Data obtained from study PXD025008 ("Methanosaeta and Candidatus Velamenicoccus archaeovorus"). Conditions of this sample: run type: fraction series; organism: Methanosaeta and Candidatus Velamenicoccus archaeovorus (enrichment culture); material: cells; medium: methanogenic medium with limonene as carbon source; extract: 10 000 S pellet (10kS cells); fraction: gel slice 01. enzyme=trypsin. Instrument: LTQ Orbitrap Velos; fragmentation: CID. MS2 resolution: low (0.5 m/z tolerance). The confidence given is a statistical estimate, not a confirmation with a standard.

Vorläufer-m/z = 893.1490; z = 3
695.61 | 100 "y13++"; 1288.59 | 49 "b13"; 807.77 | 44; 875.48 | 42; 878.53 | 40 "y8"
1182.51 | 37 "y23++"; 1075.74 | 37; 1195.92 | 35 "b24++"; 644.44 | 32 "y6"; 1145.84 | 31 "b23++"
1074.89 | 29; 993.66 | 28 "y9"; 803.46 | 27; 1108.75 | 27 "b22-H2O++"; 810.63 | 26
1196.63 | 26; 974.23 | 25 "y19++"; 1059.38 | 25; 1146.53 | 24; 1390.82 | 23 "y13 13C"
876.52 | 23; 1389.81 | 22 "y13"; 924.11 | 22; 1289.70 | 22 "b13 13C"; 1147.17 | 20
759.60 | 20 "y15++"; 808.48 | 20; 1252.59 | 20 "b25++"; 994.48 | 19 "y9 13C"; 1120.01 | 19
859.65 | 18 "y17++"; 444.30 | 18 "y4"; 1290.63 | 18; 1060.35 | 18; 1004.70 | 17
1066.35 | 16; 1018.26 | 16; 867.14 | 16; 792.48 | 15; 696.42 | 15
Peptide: NTVTITTTQVTGAPVSIDSFSLGVIR - 0.90
PTMs: none; Chemical formula: C117H197N31O40; Explained intensity: 52%; Bonds covered: 12 of 25; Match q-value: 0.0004